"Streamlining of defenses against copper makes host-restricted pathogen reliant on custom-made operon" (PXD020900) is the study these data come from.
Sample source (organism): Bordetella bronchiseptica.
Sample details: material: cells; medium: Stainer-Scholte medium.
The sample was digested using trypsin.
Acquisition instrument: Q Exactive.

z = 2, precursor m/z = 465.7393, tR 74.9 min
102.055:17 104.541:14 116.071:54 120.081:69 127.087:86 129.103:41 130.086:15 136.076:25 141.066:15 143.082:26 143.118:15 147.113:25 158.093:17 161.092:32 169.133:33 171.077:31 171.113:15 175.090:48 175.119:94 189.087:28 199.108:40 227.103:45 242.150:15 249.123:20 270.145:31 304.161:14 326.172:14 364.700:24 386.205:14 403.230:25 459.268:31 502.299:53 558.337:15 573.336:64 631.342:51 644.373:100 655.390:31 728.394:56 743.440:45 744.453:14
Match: AMPEVVER
How sure: almost certain, 99%
Runners-up: none
Molecular formula: C39H67N11O13S; Precursor mass error: -0.0 ppm; Bond coverage: 6 of 7; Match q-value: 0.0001; Protein: Aspartate carbamoyltransferase (pyrB_1, A0ABR4RD14); Protein positions: 62-69; Observed mass: 929.464 Da; Stretches of unproven order: A1-M2
Annotated peaks: 102.055 is imm E, 158.093 is y1-NH3, 175.090 is a2, 175.119 is y1, 304.161 is y2, 326.172 is int PEV, 364.700 is y6²⁺, 386.205 is y3-NH3, 403.230 is y3, 502.299 is y4, 631.342 is y5, 728.394 is y6